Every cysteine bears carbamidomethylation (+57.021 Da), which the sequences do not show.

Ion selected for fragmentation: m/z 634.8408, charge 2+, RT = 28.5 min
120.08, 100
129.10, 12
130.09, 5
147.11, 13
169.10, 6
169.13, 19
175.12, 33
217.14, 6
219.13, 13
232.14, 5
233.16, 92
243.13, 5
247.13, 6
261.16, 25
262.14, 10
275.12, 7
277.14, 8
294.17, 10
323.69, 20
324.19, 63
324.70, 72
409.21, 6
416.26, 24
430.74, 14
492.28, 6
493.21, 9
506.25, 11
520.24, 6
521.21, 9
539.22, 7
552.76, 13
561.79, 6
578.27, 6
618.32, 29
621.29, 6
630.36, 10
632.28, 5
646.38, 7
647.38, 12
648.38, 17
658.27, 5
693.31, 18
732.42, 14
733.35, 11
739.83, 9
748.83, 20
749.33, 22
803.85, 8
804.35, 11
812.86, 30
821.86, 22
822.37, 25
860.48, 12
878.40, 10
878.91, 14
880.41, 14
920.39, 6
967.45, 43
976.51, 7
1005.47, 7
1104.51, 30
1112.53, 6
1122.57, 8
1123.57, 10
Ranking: {"HRPDLIQFDK": "99%"}
Modifications: none; Elemental formula: C57H89N17O16; Calculated monoisotopic mass: 1267.6673 Da; Share of listed intensity explained: 21%; Order not shown by the fragments: H1-R2, P3-D4
Interpreted peaks: {"y1 +K": 147.11, "y2 +D": 262.14, "y3 +F": 409.21, "b2 +HR": 294.17, "b4 +PD": 506.25, "b6 +LI": 732.42, "b7++ +Q": 430.74, "b9 +FD": 1122.57, "b9++": 561.79, "y1-H2O": 129.10, "y1-NH3": 130.09, "y4-NH3": 520.24, "b2-NH3": 277.14, "imm(F)": 120.08, "b9 13C": 1123.57}

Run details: Digest: trypsin. Spectra from Orbitrap Fusion.